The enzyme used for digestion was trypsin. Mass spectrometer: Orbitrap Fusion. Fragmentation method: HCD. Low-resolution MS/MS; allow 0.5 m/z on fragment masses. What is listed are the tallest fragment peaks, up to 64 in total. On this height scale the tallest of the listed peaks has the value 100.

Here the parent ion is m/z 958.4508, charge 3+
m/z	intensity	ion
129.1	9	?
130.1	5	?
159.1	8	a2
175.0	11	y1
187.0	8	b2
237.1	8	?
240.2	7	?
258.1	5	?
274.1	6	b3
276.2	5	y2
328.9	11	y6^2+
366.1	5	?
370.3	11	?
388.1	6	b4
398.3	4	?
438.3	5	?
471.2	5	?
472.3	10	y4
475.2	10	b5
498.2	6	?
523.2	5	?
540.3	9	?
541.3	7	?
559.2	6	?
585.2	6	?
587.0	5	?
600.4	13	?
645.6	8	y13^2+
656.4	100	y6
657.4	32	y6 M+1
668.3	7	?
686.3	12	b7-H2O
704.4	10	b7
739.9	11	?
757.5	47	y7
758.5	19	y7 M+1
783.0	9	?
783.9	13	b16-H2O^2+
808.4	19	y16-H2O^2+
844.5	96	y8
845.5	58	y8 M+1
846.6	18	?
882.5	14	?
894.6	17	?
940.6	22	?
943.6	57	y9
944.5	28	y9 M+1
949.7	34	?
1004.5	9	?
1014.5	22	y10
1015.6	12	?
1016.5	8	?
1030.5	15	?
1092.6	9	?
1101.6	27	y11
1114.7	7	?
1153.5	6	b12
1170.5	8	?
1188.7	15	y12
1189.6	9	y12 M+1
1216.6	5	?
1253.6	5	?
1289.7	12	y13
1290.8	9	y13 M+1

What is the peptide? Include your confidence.
#1 SVSNSTQTSSSSSQSETSSAVSTPSPVTR 99%

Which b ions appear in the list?
b2, b3, b4, b5, b7 and b12.

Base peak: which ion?
That's y6 at m/z 656.4, in other words the last 6 residues (PSPVTR), charge 1+.

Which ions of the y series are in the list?
y1, y2, y4, y6, y7, y8, y9, y10, y11, y12 and y13.

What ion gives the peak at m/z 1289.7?
m/z 1289.7 is due to y13, that is, the last 13 residues (TSSAVSTPSPVTR), charge 1+.